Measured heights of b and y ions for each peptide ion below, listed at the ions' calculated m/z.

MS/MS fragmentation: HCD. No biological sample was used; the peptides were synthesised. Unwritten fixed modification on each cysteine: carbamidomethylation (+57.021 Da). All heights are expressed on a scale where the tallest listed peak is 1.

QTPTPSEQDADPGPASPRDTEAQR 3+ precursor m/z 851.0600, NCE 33
mz:175.119 int:0.019 [y1]
mz:230.114 int:0.045 [b2]
mz:327.166 int:0.006 [b3]
mz:374.215 int:0.026 [y3]
mz:486.746 int:0.014 [y8(2+)]
mz:530.263 int:0.005 [y9(2+)]
mz:604.305 int:0.034 [y5]
mz:614.307 int:0.009 [y11(2+)]
mz:642.818 int:0.012 [y12(2+)]
mz:691.345 int:1.000 [y13(2+)]
mz:748.858 int:0.024 [y14(2+)]
mz:784.377 int:0.040 [y15(2+)]
mz:841.890 int:0.045 [y16(2+)]
mz:905.919 int:0.045 [y17(2+)]
mz:970.441 int:0.028 [y18(2+)]
mz:1013.957 int:0.038 [y19(2+)]
mz:1062.483 int:0.125 [y20(2+)]
mz:1113.007 int:0.018 [y21(2+)]
mz:1161.533 int:0.082 [y22(2+)]
mz:1381.682 int:0.058 [y13]

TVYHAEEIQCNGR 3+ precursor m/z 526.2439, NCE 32
mz:175.119 int:0.080 [y1]
mz:201.123 int:0.118 [b2]
mz:232.140 int:0.064 [y2]
mz:253.611 int:0.027 [y4(2+)]
mz:317.640 int:0.029 [y5(2+)]
mz:346.183 int:0.248 [y3]
mz:351.166 int:0.018 [b6(2+)]
mz:415.688 int:0.057 [b7(2+)]
mz:472.230 int:0.017 [b8(2+)]
mz:501.246 int:0.109 [b4]
mz:506.214 int:1.000 [y4]
mz:572.283 int:0.104 [b5]
mz:607.273 int:0.097 [y10(2+)]
mz:634.273 int:0.461 [y5]
mz:688.804 int:0.112 [y11(2+)]
mz:701.325 int:0.173 [b6]
mz:738.338 int:0.015 [y12(2+)]
mz:747.357 int:0.057 [y6]
mz:830.368 int:0.723 [b7]
mz:876.399 int:0.036 [y7]
mz:943.452 int:0.144 [b8]
mz:1005.442 int:0.043 [y8]
mz:1071.510 int:0.020 [b9]
mz:1076.479 int:0.112 [y9]

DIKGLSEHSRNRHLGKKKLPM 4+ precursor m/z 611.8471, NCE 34
mz:150.058 int:0.043 [y1]
mz:229.118 int:0.081 [b2]
mz:247.111 int:1.000 [y2]
mz:357.213 int:0.013 [b3]
mz:360.195 int:0.065 [y3]
mz:413.214 int:0.012 [b11(3+)]
mz:414.235 int:0.018 [b4]
mz:493.301 int:0.013 [y12(3+)]
mz:522.312 int:0.018 [y13(3+)]
mz:526.326 int:0.015 [y9(2+)]
mz:567.998 int:0.069 [y14(3+)]
mz:611.013 int:0.014 [y15(3+)]
mz:640.023 int:0.059 [y16(3+)]
mz:677.718 int:0.065 [y17(3+)]
mz:695.731 int:0.121 [b18(3+)]
mz:696.725 int:0.990 [y18(3+)]
mz:733.426 int:0.356 [b19(3+)]
mz:739.423 int:0.648 [y19(3+)]

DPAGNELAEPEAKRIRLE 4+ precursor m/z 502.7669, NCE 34
mz:148.060 int:0.056 [y1]
mz:213.087 int:0.100 [b2]
mz:261.145 int:0.025 [y2]
mz:284.124 int:0.043 [b3]
mz:341.146 int:0.023 [b4]
mz:371.224 int:0.148 [y9(3+)]
mz:407.767 int:0.005 [y6(2+)]
mz:417.246 int:0.004 [y3]
mz:437.917 int:0.005 [y11(3+)]
mz:443.285 int:0.083 [y7(2+)]
mz:455.188 int:0.078 [b5]
mz:507.806 int:0.047 [y8(2+)]
mz:530.330 int:0.007 [y4]
mz:556.333 int:1.000 [y9(2+)]
mz:584.231 int:0.384 [b6]
mz:620.854 int:0.276 [y10(2+)]
mz:631.678 int:0.005 [y17(3+)]
mz:656.373 int:0.803 [y11(2+)]
mz:697.315 int:0.074 [b7]
mz:712.915 int:0.066 [y12(2+)]
mz:768.352 int:0.033 [b8]
mz:777.436 int:0.011 [y13(2+)]
mz:834.457 int:0.003 [y14(2+)]
mz:897.395 int:0.003 [b9]

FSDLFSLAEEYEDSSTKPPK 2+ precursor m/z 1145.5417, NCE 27
mz:244.166 int:0.133 [y2]
mz:341.218 int:1.000 [y3]
mz:350.135 int:0.263 [b3]
mz:463.219 int:0.265 [b4]
mz:469.313 int:0.063 [y4]
mz:610.287 int:0.110 [b5]
mz:657.393 int:0.059 [y6]
mz:697.319 int:0.076 [b6]
mz:744.425 int:0.187 [y7]
mz:810.403 int:0.061 [b7]
mz:840.902 int:0.118 [y15(2+)]
mz:859.452 int:0.086 [y8]
mz:881.440 int:0.075 [b8]
mz:914.436 int:0.149 [y16(2+)]
mz:970.978 int:0.085 [y17(2+)]
mz:988.495 int:0.136 [y9]
mz:1010.483 int:0.076 [b9]
mz:1028.491 int:0.103 [y18(2+)]
mz:1139.526 int:0.085 [b10]
mz:1151.558 int:0.213 [y10]
mz:1280.600 int:0.278 [y11]
mz:1409.643 int:0.334 [y12]
mz:1431.631 int:0.066 [b12]
mz:1480.680 int:0.539 [y13]
mz:1593.764 int:0.165 [y14]
mz:1680.796 int:0.261 [y15]
mz:1827.865 int:0.148 [y16]

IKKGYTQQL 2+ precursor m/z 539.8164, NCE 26
mz:132.102 int:0.062 [y1]
mz:242.186 int:0.241 [b2]
mz:260.160 int:0.316 [y2]
mz:370.281 int:0.060 [b3]
mz:388.219 int:0.048 [y3]
mz:410.240 int:0.133 [b7(2+)]
mz:427.303 int:0.034 [b4]
mz:474.269 int:1.000 [b8(2+)]
mz:483.274 int:0.579 [y8(2+)]
mz:489.267 int:0.087 [y4]
mz:590.366 int:0.158 [b5]
mz:652.330 int:0.014 [y5]
mz:691.414 int:0.129 [b6]
mz:709.352 int:0.051 [y6]
mz:819.472 int:0.476 [b7]
mz:837.446 int:0.707 [y7]
mz:947.531 int:0.113 [b8]
mz:965.541 int:0.181 [y8]

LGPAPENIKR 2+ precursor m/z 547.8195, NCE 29
mz:171.113 int:0.051 [b2]
mz:175.119 int:0.075 [y1]
mz:268.166 int:0.182 [b3]
mz:303.214 int:0.010 [y2]
mz:339.203 int:0.124 [b4]
mz:378.722 int:0.493 [y6(2+)]
mz:414.240 int:0.083 [y7(2+)]
mz:462.767 int:0.851 [y8(2+)]
mz:491.277 int:0.647 [y9(2+)]
mz:530.341 int:0.026 [y4]
mz:659.383 int:0.039 [y5]
mz:756.436 int:1.000 [y6]
mz:827.473 int:0.154 [y7]
mz:924.526 int:0.097 [y8]
mz:981.548 int:0.066 [y9]